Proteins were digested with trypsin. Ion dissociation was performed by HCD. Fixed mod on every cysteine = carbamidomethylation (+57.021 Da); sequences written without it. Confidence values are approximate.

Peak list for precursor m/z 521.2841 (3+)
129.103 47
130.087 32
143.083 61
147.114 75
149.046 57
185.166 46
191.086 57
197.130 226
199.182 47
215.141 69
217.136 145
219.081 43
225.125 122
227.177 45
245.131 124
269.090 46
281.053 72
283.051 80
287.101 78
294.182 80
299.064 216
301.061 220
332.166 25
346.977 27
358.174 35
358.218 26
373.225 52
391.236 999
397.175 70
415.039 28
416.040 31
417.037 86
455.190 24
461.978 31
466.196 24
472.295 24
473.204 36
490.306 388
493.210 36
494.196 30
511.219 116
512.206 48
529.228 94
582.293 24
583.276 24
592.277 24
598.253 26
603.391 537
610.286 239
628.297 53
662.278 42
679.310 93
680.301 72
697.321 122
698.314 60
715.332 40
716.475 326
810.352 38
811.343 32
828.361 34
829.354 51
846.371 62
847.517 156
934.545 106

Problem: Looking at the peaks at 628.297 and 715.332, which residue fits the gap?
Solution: Observed 87.035, residue mass 87.032, matched to serine (S).

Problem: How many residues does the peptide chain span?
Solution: Residue count: 14.

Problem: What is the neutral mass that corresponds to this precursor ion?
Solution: In daltons, 1560.830, from (m/z − 1.00728) × 3.

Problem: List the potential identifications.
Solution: ELGDNVSMILVPFK
ID confidence: 0.99
Alternative assignments: -

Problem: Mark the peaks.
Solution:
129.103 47 y1-H2O
130.087 32 y1-NH3
143.083 61 ?
147.114 75 y1
149.046 57 ?
185.166 46 ?
191.086 57 internal SM-CO
197.130 226 internal VP
199.182 47 internal IL-CO
215.141 69 a2
217.136 145 internal PF-CO
219.081 43 internal SM
225.125 122 b2-H2O
227.177 45 internal IL
245.131 124 internal PF
269.090 46 ?
281.053 72 ?
283.051 80 ?
287.101 78 internal GDN
294.182 80 y2
299.064 216 ?
301.061 220 ?
332.166 25 internal SMI
346.977 27 ?
358.174 35 ?
358.218 26 internal MIL
373.225 52 y3-H2O
391.236 999 y3
397.175 70 b4-H2O
415.039 28 ?
416.040 31 ?
417.037 86 ?
455.190 24 ?
461.978 31 ?
466.196 24 ?
472.295 24 y4-H2O
473.204 36 ?
490.306 388 y4
493.210 36 ?
494.196 30 ?
511.219 116 b5-H2O
512.206 48 b5-NH3
529.228 94 b5
582.293 24 ?
583.276 24 ?
592.277 24 ?
598.253 26 ?
603.391 537 y5
610.286 239 b6-H2O
628.297 53 b6
662.278 42 ?
679.310 93 ?
680.301 72 ?
697.321 122 b7-H2O
698.314 60 ?
715.332 40 b7
716.475 326 y6
810.352 38 ?
811.343 32 ?
828.361 34 b8-H2O
829.354 51 ?
846.371 62 b8
847.517 156 y7
934.545 106 y8

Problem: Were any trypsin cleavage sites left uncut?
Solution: Missed sites: 0.

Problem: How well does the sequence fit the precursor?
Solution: The calculated m/z is 521.2813, so the error is +5.3 ppm.